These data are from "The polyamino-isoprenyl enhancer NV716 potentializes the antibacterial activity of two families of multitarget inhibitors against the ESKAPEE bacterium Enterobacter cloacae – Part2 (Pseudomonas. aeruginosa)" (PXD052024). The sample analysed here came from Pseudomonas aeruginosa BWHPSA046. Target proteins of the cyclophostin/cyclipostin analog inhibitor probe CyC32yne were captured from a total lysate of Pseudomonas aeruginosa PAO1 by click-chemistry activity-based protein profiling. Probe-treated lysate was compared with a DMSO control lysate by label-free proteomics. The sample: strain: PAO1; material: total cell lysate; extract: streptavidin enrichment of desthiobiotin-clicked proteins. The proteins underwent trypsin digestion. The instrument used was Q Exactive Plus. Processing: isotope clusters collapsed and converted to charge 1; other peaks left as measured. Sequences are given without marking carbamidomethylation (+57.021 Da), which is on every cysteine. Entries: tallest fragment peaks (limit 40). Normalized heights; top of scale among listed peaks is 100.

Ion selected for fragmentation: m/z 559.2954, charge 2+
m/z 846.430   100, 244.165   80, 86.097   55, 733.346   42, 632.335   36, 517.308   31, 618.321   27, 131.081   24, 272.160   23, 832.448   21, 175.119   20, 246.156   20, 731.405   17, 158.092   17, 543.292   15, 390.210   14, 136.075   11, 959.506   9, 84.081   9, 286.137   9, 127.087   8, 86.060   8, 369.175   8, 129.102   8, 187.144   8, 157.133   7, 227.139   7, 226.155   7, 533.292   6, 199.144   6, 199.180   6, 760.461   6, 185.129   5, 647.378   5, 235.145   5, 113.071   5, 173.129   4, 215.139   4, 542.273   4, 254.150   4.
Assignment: DGLTVGEISAR - very strong
Mods: none
Chemical formula: C46H80N14O18
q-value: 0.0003
Precursor neutral mass: 1116.576 Da
Ions assigned:
86.10: imm(L/I)
158.09: y1-17
175.12: y1
246.16: y2
254.15: internal GLT-18
272.16: internal GLT
286.14: b3
369.18: b4-18
632.34: y6
731.41: y7
832.45: y8